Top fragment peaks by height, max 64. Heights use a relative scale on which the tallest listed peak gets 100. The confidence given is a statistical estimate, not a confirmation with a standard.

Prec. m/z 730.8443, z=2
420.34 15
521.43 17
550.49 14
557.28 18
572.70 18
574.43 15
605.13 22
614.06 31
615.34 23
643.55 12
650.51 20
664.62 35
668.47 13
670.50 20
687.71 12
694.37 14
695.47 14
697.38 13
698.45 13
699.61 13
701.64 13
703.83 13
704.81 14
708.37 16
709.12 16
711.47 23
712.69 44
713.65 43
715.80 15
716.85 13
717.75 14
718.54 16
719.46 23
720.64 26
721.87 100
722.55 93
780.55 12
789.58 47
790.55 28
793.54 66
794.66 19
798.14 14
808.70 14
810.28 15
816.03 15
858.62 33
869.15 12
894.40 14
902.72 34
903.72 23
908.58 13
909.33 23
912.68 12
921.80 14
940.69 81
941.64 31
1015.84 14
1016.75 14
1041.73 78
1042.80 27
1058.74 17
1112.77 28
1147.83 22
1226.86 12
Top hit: AYNATFENFEVR
Certainty: secure, 99%
Formula: C66H93N17O21; Calculated mass: 1459.6732 Da; Error: +0.6 ppm; Intensity explained: 39%; Backbone bonds with an ion: 8 of 11; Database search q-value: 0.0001
Interpreted peaks:
prec-18^2+	721.87
y7	940.69
y8	1041.73
y6	793.54
y5	664.62
y10^2+	614.06
y7 isotope	941.64
y9	1112.77
y8 isotope	1042.80
b6-18	650.51
y6 isotope	794.66
b9	1058.74
b5	521.43
b4	420.34
y4	550.49
b6	668.47
y10	1226.86
b7-17	780.55

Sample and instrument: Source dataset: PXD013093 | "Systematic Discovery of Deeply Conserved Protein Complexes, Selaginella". Derived from Selaginella moellendorffii. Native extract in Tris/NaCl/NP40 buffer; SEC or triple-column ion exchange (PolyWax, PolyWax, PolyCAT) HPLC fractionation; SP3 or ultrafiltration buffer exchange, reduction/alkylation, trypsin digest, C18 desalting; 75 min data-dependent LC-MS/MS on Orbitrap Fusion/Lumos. Experimental condition: run type: fraction series; material: green tissue; extract: native protein extract, size exclusion chromatography; fraction: SEC fraction 26. The peptides come from proteins digested with trypsin. Mass spectrometer used: Orbitrap Fusion Lumos. The fragment scans are low resolution (about ±0.5 m/z).